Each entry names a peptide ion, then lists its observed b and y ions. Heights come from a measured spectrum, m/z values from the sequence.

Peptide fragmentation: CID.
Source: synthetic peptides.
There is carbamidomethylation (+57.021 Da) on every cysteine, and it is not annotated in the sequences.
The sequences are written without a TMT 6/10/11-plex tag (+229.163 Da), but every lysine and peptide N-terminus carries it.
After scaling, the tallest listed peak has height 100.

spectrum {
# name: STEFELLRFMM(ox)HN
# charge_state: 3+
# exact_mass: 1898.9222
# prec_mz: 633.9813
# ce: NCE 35
(270.120, 5) <y2>
(417.155, 2) <y3>
(482.728, 2) <y7++>
(539.270, 8) <y8++>
(547.292, 12) <b3>
(548.196, 5) <y4>
(603.340, 18) <b8++>
(603.792, 15) <y9++>
(677.326, 15) <y10++>
(694.361, 2) <b4>
(695.264, 5) <y5>
(742.394, 43) <b10++>
(792.371, 2) <y12++>
(815.912, 100) <b11++>
(823.404, 15) <b5>
(851.365, 2) <y6>
(884.442, 22) <b12++>
(936.488, 5) <b6>
}

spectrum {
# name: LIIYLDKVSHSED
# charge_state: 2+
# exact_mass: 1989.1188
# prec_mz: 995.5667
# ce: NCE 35
(343.254, 8) <b1>
(456.338, 18) <b2>
(487.178, 4) <y4>
(515.772, 3) <y7++>
(569.422, 15) <b3>
(573.285, 4) <y8++>
(574.210, 5) <y5>
(629.827, 5) <y9++>
(659.431, 12) <b7++>
(673.279, 2) <y6>
(708.965, 13) <b8++>
(711.359, 7) <y10++>
(732.486, 13) <b4>
(752.481, 5) <b9++>
(821.011, 23) <b10++>
(824.443, 10) <y12++>
(845.570, 14) <b5>
(864.527, 42) <b11++>
(929.048, 100) <b12++>
(960.597, 48) <b6>
(1030.537, 24) <y7>
(1145.564, 10) <y8>
(1258.648, 10) <y9>
(1317.855, 6) <b7>
(1416.923, 9) <b8>
(1421.711, 6) <y10>
(1503.955, 4) <b9>
(1534.795, 8) <y11>
(1647.879, 5) <y12>
(1728.046, 1) <b11>
}

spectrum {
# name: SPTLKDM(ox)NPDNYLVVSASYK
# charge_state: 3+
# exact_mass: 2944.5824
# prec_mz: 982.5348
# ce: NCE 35
(317.202, 9) <b1>
(376.276, 18) <y1>
(493.326, 6) <b5++>
(515.303, 3) <b3>
(539.339, 21) <y2>
(550.839, 65) <b6++>
(624.357, 6) <b7++>
(626.371, 44) <y3>
(628.387, 9) <b4>
(681.379, 21) <b8++>
(697.408, 35) <y4>
(729.905, 6) <b9++>
(784.440, 100) <y5>
(787.418, 76) <b10++>
(844.440, 29) <b11++>
(883.509, 91) <y6>
(923.466, 3) <y14++>
(925.972, 59) <b12++>
(985.645, 3) <b5>
(1032.048, 97) <b14++>
(1081.582, 59) <b15++>
(1095.661, 29) <y8>
(1100.672, 15) <b6>
(1125.098, 18) <b16++>
(1159.609, 6) <y16++>
(1160.617, 9) <b17++>
(1204.133, 12) <b18++>
(1258.724, 12) <y9>
(1315.201, 21) <y19++>
(1361.750, 6) <b8>
(1372.767, 35) <y10>
(1584.847, 9) <y12>
(1845.925, 6) <y14>
}

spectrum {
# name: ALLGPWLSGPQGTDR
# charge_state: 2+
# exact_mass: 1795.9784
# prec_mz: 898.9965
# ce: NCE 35
(301.207, 28) <b1>
(414.291, 53) <b2>
(448.215, 3) <y4>
(527.375, 45) <b3>
(558.775, 1) <y10++>
(584.397, 36) <b4>
(607.302, 2) <y11++>
(635.812, 2) <y12++>
(673.326, 7) <y6>
(681.450, 2) <b5>
(730.348, 18) <y7>
(748.896, 1) <y14++>
(817.380, 33) <y8>
(867.529, 25) <b6>
(930.464, 13) <y9>
(980.613, 24) <b7>
(1067.645, 17) <b8>
(1116.543, 5) <y10>
(1124.667, 10) <b9>
(1213.596, 55) <y11>
(1270.617, 100) <y12>
(1349.778, 5) <b11>
(1383.702, 37) <y13>
(1406.799, 1) <b12>
(1496.786, 20) <y14>
(1507.847, 1) <b13>
(1622.874, 19) <b14>
}

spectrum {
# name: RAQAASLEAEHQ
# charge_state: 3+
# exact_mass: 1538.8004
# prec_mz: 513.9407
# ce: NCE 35
(284.135, 6) <y2>
(364.224, 1) <b5++>
(407.740, 2) <b6++>
(457.308, 1) <b2>
(464.282, 3) <b7++>
(484.215, 3) <y4>
(528.804, 21) <b8++>
(564.322, 15) <b9++>
(628.843, 100) <b10++>
(697.373, 26) <b11++>
(1256.680, 2) <b10>
}

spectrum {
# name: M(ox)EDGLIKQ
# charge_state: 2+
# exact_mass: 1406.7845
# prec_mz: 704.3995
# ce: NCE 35
(504.334, 25) <y2>
(617.418, 12) <y3>
(621.275, 50) <b3>
(631.365, 62) <b7++>
(787.524, 100) <y5>
(902.551, 12) <y6>
}

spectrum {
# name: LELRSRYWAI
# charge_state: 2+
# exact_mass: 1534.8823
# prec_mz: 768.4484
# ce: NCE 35
(343.254, 9) <b1>
(472.297, 50) <b2>
(476.262, 3) <y7++>
(492.811, 18) <b6++>
(532.804, 18) <y8++>
(552.282, 6) <y4>
(574.343, 6) <b7++>
(585.381, 6) <b3>
(597.325, 3) <y9++>
(667.383, 26) <b8++>
(702.901, 100) <b9++>
(708.383, 6) <y5>
(741.482, 32) <b4>
(795.415, 12) <y6>
(951.516, 6) <y7>
(1064.600, 26) <y8>
}